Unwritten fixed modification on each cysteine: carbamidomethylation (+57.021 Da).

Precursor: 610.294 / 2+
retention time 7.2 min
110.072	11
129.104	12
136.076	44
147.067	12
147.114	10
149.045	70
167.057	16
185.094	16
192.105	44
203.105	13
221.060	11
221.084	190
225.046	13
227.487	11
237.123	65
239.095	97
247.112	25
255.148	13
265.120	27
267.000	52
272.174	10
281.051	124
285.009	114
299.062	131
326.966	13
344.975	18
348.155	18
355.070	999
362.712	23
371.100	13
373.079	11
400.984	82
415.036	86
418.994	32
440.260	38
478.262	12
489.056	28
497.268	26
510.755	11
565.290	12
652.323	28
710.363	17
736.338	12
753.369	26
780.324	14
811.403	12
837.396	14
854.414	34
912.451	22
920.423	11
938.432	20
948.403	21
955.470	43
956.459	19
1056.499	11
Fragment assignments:
147.11,y1
478.26,y4
565.29,y5
652.32,y6
753.37,y7
854.41,y8
955.47,y9
1056.50,y10
265.12,b2
736.34,y7-NH3
837.40,y8-NH3
938.43,y9-NH3
247.11,b2-H2O
348.16,b3-H2O
237.12,a2
136.08,immonium Y
Candidate: YTTTTSSSSR[+0.9840]K
Reliability: very weak, 35%
Other possibilities: another sequence or form (moderate, 65%)

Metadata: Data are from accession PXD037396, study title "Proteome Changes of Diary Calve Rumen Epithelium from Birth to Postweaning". Origin (species): Bos taurus. Recorded for this sample: strain: Holstein; material: rumen epithelium. The protein sample was treated with trypsin for digestion. The instrument was Q Exactive HF, and the fragmentation method was HCD.